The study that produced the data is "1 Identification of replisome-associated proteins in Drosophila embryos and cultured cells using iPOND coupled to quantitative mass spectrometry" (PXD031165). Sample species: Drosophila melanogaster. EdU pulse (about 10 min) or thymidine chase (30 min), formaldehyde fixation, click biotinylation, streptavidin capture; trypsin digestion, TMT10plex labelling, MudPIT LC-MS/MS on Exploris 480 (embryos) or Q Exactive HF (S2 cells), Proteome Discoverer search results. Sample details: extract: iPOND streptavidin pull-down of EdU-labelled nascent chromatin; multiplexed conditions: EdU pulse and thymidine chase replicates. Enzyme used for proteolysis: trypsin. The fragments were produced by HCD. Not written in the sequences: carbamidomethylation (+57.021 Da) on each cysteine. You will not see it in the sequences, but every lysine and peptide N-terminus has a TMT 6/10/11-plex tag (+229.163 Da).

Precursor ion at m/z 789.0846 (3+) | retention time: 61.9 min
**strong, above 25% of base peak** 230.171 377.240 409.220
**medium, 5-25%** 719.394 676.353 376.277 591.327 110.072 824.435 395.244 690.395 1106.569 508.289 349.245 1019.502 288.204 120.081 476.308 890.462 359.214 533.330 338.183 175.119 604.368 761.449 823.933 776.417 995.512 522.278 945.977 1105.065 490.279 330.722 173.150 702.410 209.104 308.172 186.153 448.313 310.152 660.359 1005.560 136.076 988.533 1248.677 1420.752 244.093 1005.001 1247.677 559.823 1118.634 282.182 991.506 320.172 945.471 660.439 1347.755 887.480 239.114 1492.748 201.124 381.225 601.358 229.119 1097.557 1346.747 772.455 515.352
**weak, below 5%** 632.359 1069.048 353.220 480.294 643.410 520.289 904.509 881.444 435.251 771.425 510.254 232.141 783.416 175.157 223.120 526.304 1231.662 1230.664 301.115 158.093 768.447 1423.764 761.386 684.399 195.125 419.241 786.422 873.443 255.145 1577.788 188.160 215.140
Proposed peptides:
1. FVGADGNEVELTDEQRK 99%
Elemental formula: C96[13C]8H167N25[15N]2O35; Precursor error: -0.3 ppm; Intensity explained: 51%; Bonds covered: 15 of 16; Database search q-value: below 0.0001; Protein match: Centrosome-associated zinc finger protein Cp190 (Cp190, Q24478); Position in protein: 669-685; Protein's organism: Drosophila melanogaster; Neutral mass: 2364.232 Da
Fragment assignments:
120.081  F immonium
230.171  tag ion
244.093  internal GAD
301.115  internal GNE
330.722  y3++
349.245  a1
376.277  y1
377.240  b1
395.244  y4++
448.313  a2
476.308  b2
515.352  y2-NH3
533.330  b3
559.823  y7++
604.368  b4
643.410  y3-NH3
660.439  y3
719.394  b5
772.455  y4-NH3
776.417  b6
783.416  prec-NH3+++
786.422  y11-H2O++
823.933  y12++
824.435  y12++ 13C
881.444  y13++
887.480  y5-NH3
890.462  b7
904.509  y5
945.471  y15++
945.977  y15++ 13C
988.533  y6-NH3
991.506  a8
1005.560  y6
1019.502  b8
1118.634  y7
1230.664  y8-NH3
1231.662  y8-NH3 13C
1247.677  y8
1248.677  y8 13C
1346.747  y9
1347.755  y9 13C